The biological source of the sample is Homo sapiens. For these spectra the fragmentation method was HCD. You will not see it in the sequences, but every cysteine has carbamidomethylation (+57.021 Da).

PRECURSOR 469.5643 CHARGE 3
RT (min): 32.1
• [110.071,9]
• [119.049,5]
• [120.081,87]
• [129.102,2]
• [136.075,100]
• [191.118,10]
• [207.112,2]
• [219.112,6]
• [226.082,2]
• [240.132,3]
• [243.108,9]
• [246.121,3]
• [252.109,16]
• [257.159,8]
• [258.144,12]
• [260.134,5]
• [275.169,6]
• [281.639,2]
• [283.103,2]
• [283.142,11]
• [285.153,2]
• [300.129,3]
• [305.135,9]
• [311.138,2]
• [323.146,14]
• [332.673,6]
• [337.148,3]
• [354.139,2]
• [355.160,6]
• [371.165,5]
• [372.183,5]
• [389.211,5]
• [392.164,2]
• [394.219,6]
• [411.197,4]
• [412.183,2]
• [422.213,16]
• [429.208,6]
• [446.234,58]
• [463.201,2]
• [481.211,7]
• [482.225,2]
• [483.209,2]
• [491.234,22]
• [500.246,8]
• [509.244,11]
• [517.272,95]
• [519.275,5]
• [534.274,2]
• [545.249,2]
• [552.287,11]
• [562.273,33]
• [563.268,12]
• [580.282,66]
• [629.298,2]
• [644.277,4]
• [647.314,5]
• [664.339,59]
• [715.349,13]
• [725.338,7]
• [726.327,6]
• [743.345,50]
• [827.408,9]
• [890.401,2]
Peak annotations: {"H immonium": 110.07, "F immonium": 120.08, "y1-H2O": 129.10, "Y immonium": 136.08, "int FA-CO": 191.12, "int FA": 219.11, "int NQ": 243.11, "b5-H2O(2+)": 246.12, "b2": 252.11, "y2-H2O": 257.16, "y2-NH3": 258.14, "y2": 275.17, "b6-H2O(2+)": 281.64, "int YF-CO": 283.14, "int NAV": 285.15, "int GNQ": 300.13, "b3-H2O": 305.14, "int YF": 311.14, "b3": 323.15, "y6(2+)": 332.67, "int AGNQ": 371.17, "y3": 389.21, "a4": 394.22, "b4": 422.21, "y4-NH3": 429.21, "y4": 446.23, "b5-H2O": 491.23, "y5-NH3": 500.25, "b5": 509.24, "y5": 517.27, "a6": 552.29, "b6-H2O": 562.27, "b6": 580.28, "y6-NH3": 647.31, "y6": 664.34, "a7": 715.35, "b7-H2O": 725.34, "b7": 743.35, "y7": 827.41}
Best hit: HNAVSAYFAGNQK
Reliability: near certain, 99%
Chemical formula: C62H91N19O19; Precursor mass error: -2.0 ppm; From protein: Arfaptin-2 (ARFIP2, P53365); Observed mass: 1405.671 Da; Stretches of unproven order: H1-N2, Q12-K13